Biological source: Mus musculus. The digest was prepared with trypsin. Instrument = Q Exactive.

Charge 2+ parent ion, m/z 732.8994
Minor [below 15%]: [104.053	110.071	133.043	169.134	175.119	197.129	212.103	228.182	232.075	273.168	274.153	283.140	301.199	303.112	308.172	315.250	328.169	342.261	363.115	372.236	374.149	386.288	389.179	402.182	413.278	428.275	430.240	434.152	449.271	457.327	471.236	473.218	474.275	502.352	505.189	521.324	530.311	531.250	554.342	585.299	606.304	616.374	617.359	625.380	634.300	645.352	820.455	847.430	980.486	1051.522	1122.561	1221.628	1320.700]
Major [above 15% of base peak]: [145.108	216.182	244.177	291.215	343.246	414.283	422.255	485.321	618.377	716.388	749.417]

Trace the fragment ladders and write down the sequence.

The precursor at m/z 732.8994 with charge 2+ has a neutral mass of 1463.784 Da.

From the C-terminus, the y series, with water plus one proton (19.018) as its origin:
y1 291.215: +272.197 = K(+144.10)
y2 422.255: +131.040 = M
y3 521.324: +99.069 = V
y4 618.377: +97.053 = P
y5 749.417: +131.040 = M
y6 820.455: +71.038 = A
y7 980.486: +160.031 = C(+57.02)
y8 1051.522: +71.036 = A
y9 1122.561: +71.039 = A
y10 1221.628: +99.067 = V
The whole peptide (MH+) lies 243.16 above the last y ion, matching V with the terminal +144.10

b series, reading in from the N-terminus, initial value a proton (1.007):
b1 244.177: +243.170 = V with the terminal +144.10
b2 343.246: +99.069 = V
b3 414.283: +71.037 = A
b4 485.321: +71.038 = A
b5 645.352: +160.031 = C(+57.02)
b6 716.388: +71.036 = A
b7 847.430: +131.042 = M

The peptide assignment is (+144.10)-VVAAC(+57.02)AMPVMK(+144.10), for which the calculated mass is 1463.791 Da.

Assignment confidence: 0.99
Ion assignments:
104.053  imm M
133.043  imm C(cam)
145.108  cleaved tag
169.134  PV-CO internal
197.129  PV internal
216.182  a1
232.075  AC(+57.02) internal
244.177  b1
291.215  y1
303.112  AAC(+57.02) internal
315.250  a2
328.169  MPV internal
343.246  b2
363.115  C(+57.02)AM internal
374.149  AAC(+57.02)A internal
386.288  a3
402.182  VAAC(+57.02) internal
414.283  b3
422.255  y2
434.152  AC(+57.02)AM internal
457.327  a4
485.321  b4
521.324  y3
617.359  a5
618.377  y4
645.352  b5
716.388  b6
749.417  y5
820.455  y6
847.430  b7
980.486  y7
1051.522  y8
1122.561  y9
1221.628  y10